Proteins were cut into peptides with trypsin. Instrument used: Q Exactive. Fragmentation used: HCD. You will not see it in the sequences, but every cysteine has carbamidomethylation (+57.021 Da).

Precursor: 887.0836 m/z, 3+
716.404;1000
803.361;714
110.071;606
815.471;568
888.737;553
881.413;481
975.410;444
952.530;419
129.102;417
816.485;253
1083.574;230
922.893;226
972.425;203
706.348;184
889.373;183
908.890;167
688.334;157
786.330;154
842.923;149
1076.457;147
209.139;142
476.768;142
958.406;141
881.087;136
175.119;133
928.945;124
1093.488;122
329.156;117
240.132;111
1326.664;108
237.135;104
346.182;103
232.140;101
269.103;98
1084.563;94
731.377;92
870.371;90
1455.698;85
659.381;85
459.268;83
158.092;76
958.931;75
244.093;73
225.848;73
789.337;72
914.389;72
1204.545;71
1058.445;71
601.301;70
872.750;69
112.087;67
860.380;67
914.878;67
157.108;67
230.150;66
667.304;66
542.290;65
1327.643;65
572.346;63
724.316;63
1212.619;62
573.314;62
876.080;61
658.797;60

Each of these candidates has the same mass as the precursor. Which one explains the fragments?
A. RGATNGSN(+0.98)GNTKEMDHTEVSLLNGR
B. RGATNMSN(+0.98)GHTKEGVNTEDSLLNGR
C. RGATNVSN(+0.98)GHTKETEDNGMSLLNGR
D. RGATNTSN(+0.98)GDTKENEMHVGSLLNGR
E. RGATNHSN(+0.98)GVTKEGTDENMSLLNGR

D, RGATNTSN(+0.98)GDTKENEMHVGSLLNGR. How many b and y ions match? 6 for A, 6 for B, 6 for C, 28 for D and 6 for E.

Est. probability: 99%
Annotation:
110.071 → imm(H)
112.087 → imm(R-NH3)
157.108 → y1-H2O
158.092 → y1-NH3
175.119 → y1
209.139 → internal HV-CO
230.150 → internal TK
232.140 → y2
237.135 → internal HV
244.093 → internal EN
329.156 → y3-NH3
346.182 → y3
459.268 → y4
476.768 → y9 2+
542.290 → y10 2+
572.346 → y5
601.301 → b6
659.381 → y6
667.304 → b13 2+
688.334 → b7
716.404 → y7
724.316 → b14 2+
786.330 → b8-NH3
803.361 → b8
815.471 → y8
842.923 → y15 2+
860.380 → b9
881.087 → prec-H2O 3+
881.413 → prec-NH3 3+
914.389 → b17-NH3 2+
922.893 → b17 2+
928.945 → y17 2+
952.530 → y9
972.425 → b18 2+
975.410 → b10
1058.445 → b11-H2O
1076.457 → b11
1083.574 → y10
1204.545 → b12
1212.619 → y11
1326.664 → y12
1455.698 → y13